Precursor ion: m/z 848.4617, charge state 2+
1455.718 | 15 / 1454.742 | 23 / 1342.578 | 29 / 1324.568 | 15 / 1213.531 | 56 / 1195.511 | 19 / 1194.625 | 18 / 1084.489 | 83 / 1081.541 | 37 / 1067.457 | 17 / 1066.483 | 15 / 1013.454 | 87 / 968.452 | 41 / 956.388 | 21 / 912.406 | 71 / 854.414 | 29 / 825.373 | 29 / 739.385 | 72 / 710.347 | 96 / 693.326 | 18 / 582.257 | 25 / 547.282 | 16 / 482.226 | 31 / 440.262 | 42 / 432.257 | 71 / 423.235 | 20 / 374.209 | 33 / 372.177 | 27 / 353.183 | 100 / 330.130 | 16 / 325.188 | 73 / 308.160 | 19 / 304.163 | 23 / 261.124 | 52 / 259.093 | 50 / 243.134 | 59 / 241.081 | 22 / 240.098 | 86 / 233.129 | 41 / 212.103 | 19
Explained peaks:
440.262: y4
739.385: y7 +GQN
854.414: y8 +N[Deamidated]
968.452: y9 +N
1081.541: y10 +L
1194.625: y11 +L
1454.742: y13 +PY
423.235: y4-NH3
Top hit: IKPYLLNN[Deamidated]GQNPPAR
Posterior probability: 98%
Elemental formula: C76H122N22O22 | Mass error: -0.9 ppm | Matched intensity: 17% | Bond coverage: 7 of 14 | Order not shown by the fragments: I1-K2, P3-Y4, G9-N11, P12-R15

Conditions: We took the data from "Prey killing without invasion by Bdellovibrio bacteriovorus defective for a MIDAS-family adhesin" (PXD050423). Proteomics of empty E. coli prey bdelloplasts left after predation by a Bdellovibrio bacteriovorus mutant lacking the MIDAS adhesin gene bd0875. The aim was to show that predator proteins secreted during failed invasion remain in the dead prey. A single enriched sample was analysed. Proteolytic enzyme: trypsin. MS/MS on Q Exactive, fragmentation by HCD.